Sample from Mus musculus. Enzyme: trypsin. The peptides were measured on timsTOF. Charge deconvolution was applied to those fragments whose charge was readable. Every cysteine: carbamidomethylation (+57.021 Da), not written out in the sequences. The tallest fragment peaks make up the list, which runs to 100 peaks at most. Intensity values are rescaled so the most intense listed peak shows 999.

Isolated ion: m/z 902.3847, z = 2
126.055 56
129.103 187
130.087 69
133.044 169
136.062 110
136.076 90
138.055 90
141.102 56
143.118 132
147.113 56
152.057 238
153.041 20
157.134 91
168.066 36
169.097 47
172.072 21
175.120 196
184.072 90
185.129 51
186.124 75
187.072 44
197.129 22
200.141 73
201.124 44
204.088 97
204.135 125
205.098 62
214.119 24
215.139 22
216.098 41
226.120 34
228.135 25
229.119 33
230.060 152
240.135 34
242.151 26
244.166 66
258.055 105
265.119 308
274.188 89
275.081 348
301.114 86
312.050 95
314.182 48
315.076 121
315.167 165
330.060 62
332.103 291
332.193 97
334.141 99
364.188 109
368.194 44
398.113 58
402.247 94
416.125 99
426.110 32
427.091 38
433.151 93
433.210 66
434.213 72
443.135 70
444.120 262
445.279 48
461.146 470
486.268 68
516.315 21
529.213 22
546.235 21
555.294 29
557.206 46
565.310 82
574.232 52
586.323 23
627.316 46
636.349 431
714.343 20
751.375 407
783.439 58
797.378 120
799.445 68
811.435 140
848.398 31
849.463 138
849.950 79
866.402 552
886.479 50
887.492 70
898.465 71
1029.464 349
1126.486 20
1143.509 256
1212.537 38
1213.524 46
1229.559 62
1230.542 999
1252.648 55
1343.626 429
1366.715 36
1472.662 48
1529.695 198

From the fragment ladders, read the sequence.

With a charge of 2+, the precursor at m/z 902.3847 amounts to 1802.755 Da as a neutral molecule.

From a start of water plus a proton (19.018), the y ions read from the C-terminal end:
y1 175.120: +156.102 = R
y2 274.188: +99.068 = V
y3 402.247: +128.059 = Q
y4 565.310: +163.063 = Y
y5 636.349: +71.039 = A
y6 751.375: +115.026 = D
y7 866.402: +115.027 = a mass that would fit D
y8 1029.464: +163.062 = Y
y9 1143.509: +114.045 = N
y10 1230.542: +87.033 = S
y11 1343.626: +113.084 = L/I
y12 1472.662: +129.036 = E
y13 1529.695: +57.033 = G
The gap from the last y ion to the whole peptide (MH+) is 274.07, which corresponds to possibly C(+57.02) + N (order not shown)

From the N-terminus, the b series, with one proton (1.007) as its origin:
b2 275.081: +274.074 = possibly C(+57.02) + N (order not shown)
b3 332.103: +57.022 = G
b4 461.146: +129.043 = E
b5 574.232: +113.086 = L/I

Sequence with mass gaps: <274.074>GELSNY<115.027>DAYQVR. L stands for leucine or isoleucine, which have the same mass.

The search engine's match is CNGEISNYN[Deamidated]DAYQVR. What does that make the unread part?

274.074 = C[Carbamidomethyl]N (calculated 274.074)
115.027 = N[Deamidated] (calculated 115.027)
The peptide's calculated mass is 1802.753 Da.

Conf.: high
What each peak is:
133.044,a1+
136.076,imm. Y
172.072,int NG
175.120,y1+
187.072,int GE
200.141,int QV-CO
201.124,int IS
228.135,int QV
258.055,b2-NH3+
274.188,y2+
275.081,b2+
301.114,int NGE
315.076,b3-NH3+
315.167,int ISN
332.103,b3+
402.247,y3+
433.151,a4+
443.135,b4-H2O+
444.120,b4-NH3+
461.146,b4+
546.235,a5+
557.206,b5-NH3+
565.310,y4+
574.232,b5+
636.349,y5+
751.375,y6+
848.398,y7-H2O+
866.402,y7+
1029.464,y8+
1126.486,y9-NH3+
1143.509,y9+
1212.537,y10-H2O+
1213.524,y10-NH3+
1230.542,y10+
1343.626,y11+
1472.662,y12+
1529.695,y13+